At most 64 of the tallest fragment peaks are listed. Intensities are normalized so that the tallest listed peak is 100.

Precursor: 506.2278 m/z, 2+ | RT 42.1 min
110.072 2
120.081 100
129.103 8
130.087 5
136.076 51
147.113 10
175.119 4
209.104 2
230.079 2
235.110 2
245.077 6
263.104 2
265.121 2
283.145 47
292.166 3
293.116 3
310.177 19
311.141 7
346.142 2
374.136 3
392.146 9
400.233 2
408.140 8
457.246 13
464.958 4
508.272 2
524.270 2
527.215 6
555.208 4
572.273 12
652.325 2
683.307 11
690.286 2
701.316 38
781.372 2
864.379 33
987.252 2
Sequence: FYEDFYK
Match confidence: near certain
Alternatives: nothing close
Monoisotopic mass: 1010.4385 Da
Explained intensity: 93%
From protein: GATOR1 complex protein DEPDC5 (DEPDC5, O75140)
Position in protein: 250-256
Organism: Homo sapiens
Measured neutral mass: 1010.441 Da
Order not shown by the fragments: none
Ion assignments: immonium F 120.081, y1-H2O 129.103, y1-NH3 130.087, immonium Y 136.076, y1 147.113, internal DF-CO 235.110, internal ED 245.077, internal DF 263.104, internal YE-CO 265.121, a2 283.145, y2-H2O 292.166, internal YE 293.116, y2 310.177, b2 311.141, internal EDF-H2O 374.136, internal EDF 392.146, internal YED 408.140, y3 457.246, a4 527.215, b4 555.208, y4 572.273, y5-H2O 683.307, y5 701.316, y6 864.379

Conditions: Organism(s): Homo sapiens. Digestion enzyme: trypsin. For these spectra the fragmentation method was HCD.